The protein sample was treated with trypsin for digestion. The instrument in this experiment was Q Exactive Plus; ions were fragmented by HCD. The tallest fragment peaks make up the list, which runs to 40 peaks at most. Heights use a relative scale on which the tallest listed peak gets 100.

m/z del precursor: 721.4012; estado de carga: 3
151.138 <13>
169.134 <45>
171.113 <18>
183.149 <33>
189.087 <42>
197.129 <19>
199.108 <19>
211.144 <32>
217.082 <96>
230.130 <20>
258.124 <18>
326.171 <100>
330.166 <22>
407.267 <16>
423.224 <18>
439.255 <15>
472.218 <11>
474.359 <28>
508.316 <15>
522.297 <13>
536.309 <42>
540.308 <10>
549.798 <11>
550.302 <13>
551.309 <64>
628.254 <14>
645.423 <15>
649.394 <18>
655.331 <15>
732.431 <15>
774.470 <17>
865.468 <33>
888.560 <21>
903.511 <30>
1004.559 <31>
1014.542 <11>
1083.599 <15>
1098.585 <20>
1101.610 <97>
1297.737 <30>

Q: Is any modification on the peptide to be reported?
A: Yes, the peptide has a SILAC label on K20.

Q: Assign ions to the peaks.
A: 151.138 (y1), 169.134 (internal PV-CO), 171.113 (internal PT-CO), 183.149 (internal LP-CO), 189.087 (a2), 197.129 (internal PV), 199.108 (internal PT), 211.144 (internal LP), 217.082 (b2), 326.171 (internal PLD), 330.166 (b3), 407.267 (internal PLPV), 423.224 (internal PLDP), 439.255 (internal LPLD), 474.359 (y4), 522.297 (b5-H2O), 536.309 (internal PLDPL), 540.308 (b5), 551.309 (y10++), 628.254 (internal PTEEGN), 645.423 (y6), 655.331 (b6), 774.470 (y7), 865.468 (b8), 903.511 (y8), 1004.559 (y9), 1083.599 (y10-H2O), 1101.610 (y10), 1297.737 (y12)

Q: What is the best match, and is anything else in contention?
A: SELPLDPLPVPTEEGNPLLK[Label:2H(4)]
Match probability: 99%

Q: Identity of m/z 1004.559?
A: The peak at m/z 1004.559 belongs to y9, i.e. the last 9 residues (TEEGNPLLK), charge 1+.

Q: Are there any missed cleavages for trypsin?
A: None.

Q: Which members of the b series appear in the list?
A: b2, b3, b5, b6 and b8.

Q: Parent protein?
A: Neutral amino acid transporter B(0) (SLC1A5, Q15758), residues 503 to 522.